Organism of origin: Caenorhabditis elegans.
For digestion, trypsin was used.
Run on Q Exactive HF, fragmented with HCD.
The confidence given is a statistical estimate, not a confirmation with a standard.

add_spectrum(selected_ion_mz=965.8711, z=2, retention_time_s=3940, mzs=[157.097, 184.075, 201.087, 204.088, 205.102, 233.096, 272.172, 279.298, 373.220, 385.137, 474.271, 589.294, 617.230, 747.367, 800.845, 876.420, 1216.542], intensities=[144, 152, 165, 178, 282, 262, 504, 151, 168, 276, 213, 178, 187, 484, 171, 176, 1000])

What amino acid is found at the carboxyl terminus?
That is arginine (R).

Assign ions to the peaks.
272.172: y2
373.220: y3
474.271: y4
589.294: y5
747.367: y7
876.420: y8
1216.542: y11
233.096: b2
800.845: y15-H3PO4 2+
617.230: b6-H3PO4
205.102: a2
201.087: AE internal

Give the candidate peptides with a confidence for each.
{"TMAES(+79.97)DPENESADTTPR": 0.98}

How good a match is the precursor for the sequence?
theoretical_mz=965.8722; error=-1.2 ppm.

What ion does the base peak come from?
The ion y11 gives the peak at m/z 1216.542; it corresponds to the last 11 residues (PENESADTTPR), charge 1+.